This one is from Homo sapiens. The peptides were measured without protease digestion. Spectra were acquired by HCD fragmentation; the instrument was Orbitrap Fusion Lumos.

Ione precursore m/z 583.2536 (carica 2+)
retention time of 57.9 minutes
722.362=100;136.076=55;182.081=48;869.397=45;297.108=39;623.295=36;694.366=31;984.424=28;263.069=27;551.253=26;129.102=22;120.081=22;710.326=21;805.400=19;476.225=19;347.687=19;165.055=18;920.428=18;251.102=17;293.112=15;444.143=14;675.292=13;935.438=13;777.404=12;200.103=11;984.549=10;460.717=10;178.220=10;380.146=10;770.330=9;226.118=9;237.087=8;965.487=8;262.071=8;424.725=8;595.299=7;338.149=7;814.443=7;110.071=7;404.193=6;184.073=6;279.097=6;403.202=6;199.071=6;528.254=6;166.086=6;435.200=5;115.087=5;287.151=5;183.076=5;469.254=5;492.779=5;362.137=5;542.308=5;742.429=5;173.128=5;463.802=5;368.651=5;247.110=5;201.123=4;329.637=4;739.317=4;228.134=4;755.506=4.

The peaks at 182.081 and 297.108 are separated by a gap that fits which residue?
The residue mass of aspartate (D) is 115.027, which matches the gap of 115.027.

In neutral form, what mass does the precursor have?
1164.493 Da, where the mass equals 2 times (m/z − 1.00728).

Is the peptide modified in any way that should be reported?
Yes, specifically oxidation on M7.

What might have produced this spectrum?
1. FRGDFVM[Oxidation]DY | 99%

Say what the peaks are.
y1 +Y at 182.081, y2 +D at 297.108, y3 +M[Oxidation] at 444.143, b4 at 476.225, b5 +F at 623.295, b6 +V at 722.362, b7 +M[Oxidation] at 869.397, b7^2 at 435.200, b8 +D at 984.424, y2-H2O at 279.097, y3-CH4SO at 380.146, b2-NH3 at 287.151, b7-CH4SO at 805.400, b8-CH4SO at 920.428, a5 at 595.299, a6 at 694.366, precursor-CH4SO^2 at 551.253, internal VM[Oxidation] at 247.110, internal M[Oxidation]D at 263.069, internal VM[Oxidation]D at 362.137, imm(F) at 120.081, imm(Y) at 136.076

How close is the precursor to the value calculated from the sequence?
Error +1.4 ppm vs. calculated m/z 583.2528.

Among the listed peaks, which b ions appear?
b4, b5, b6, b7 and b8.

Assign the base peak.
What appears at m/z 722.362 is b6, namely the first 6 residues (FRGDFV), charge 1+.

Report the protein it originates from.
UDP-glucuronosyltransferase 1A3 (UGT1A3, P35503), residues 257 to 265 (other genes whose proteins hold it: 2).